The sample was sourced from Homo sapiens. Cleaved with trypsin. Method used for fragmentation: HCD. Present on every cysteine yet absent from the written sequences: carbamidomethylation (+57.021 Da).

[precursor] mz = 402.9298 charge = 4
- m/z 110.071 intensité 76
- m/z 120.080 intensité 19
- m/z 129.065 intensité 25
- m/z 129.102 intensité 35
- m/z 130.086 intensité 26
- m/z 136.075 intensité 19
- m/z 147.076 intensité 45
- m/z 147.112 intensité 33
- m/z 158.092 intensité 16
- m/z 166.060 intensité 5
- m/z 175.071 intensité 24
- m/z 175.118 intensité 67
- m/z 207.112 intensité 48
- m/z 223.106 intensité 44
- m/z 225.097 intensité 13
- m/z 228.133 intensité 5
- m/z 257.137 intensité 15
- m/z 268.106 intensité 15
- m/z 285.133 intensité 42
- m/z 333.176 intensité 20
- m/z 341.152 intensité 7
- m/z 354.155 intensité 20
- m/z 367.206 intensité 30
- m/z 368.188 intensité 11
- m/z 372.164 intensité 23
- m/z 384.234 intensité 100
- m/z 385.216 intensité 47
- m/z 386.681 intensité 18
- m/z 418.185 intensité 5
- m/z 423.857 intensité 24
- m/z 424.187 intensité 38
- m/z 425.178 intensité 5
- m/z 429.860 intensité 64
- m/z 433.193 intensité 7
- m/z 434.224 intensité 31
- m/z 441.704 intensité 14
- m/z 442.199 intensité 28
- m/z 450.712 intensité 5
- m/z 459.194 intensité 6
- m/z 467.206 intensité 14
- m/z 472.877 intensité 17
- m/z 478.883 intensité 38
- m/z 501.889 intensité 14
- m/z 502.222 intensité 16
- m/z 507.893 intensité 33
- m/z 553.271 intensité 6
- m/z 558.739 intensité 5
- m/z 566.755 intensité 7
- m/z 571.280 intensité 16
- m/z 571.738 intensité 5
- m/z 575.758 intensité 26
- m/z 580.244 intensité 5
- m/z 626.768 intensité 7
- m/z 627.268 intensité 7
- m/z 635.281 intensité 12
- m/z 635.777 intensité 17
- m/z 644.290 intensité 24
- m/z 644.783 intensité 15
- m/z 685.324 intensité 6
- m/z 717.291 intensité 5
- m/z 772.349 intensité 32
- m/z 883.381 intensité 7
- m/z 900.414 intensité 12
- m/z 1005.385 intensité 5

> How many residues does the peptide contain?
The peptide is 14 residues long.

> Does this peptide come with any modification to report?
Nope.

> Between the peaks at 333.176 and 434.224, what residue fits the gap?
Gap 101.048: threonine (T), residue mass 101.048.

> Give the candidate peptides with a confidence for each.
SSFHSYQSNHTGEK
P(correct): 99%

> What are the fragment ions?
110.071 [imm H] | 120.080 [imm F] | 129.102 [y1-H2O] | 130.086 [y1-NH3] | 136.075 [imm Y] | 147.076 [a2] | 147.112 [y1] | 175.071 [b2] | 225.097 [HS internal] | 257.137 [FH-CO internal] | 285.133 [FH internal] | 333.176 [y3] | 354.155 [SFH-H2O internal] | 372.164 [SFH internal] | 386.681 [y7++] | 425.178 [HTGE internal] | 429.860 [y11+++] | 434.224 [y4] | 441.704 [y8-H2O++] | 442.199 [y8-NH3++] | 450.712 [y8++] | 459.194 [b4] | 478.883 [y12+++] | 507.893 [y13+++] | 553.271 [y5-H2O] | 566.755 [y10-H2O++] | 571.280 [y5] | 575.758 [y10++] | 635.281 [y11-H2O++] | 635.777 [y11-NH3++] | 644.290 [y11++] | 685.324 [y6] | 772.349 [y7] | 883.381 [y8-NH3] | 900.414 [y8]

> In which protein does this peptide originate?
Zinc finger protein 227 (ZNF227, Q86WZ6), residues 309 to 322.